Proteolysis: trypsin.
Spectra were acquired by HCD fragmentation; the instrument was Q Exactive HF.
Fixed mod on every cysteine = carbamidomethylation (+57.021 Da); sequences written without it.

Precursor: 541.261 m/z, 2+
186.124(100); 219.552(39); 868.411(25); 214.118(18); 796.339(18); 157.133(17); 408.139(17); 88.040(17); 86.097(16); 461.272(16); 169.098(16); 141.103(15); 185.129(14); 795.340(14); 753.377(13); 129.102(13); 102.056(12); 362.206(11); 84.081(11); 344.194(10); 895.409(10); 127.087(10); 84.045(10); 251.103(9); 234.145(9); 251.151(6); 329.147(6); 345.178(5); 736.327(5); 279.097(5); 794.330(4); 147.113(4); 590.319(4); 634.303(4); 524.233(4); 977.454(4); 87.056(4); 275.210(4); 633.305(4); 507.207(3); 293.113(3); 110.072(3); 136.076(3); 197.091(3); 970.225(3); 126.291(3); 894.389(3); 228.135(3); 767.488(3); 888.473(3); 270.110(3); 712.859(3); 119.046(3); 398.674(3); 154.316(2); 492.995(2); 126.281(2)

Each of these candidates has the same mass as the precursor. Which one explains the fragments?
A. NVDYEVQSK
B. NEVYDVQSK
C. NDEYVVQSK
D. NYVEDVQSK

Candidate A.

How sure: 99%
Peaks accounted for: {"147.113": "y1", "234.145": "y2", "362.206": "y3", "461.272": "y4", "590.319": "y5", "753.377": "y6", "868.411": "y7", "214.118": "b2", "329.147": "b3", "129.102": "y1-H2O", "344.194": "y3-H2O", "345.178": "y3-NH3", "197.091": "b2-NH3", "87.056": "a1", "186.124": "a2", "228.135": "int VQ", "251.103": "int DY-CO", "279.097": "int DY", "293.113": "int YE", "408.139": "int DYE", "507.207": "int VDYE", "84.045": "imm(E-H2O)", "84.081": "imm(K-NH3)", "88.040": "imm(D)", "102.056": "imm(E)", "136.076": "imm(Y)"}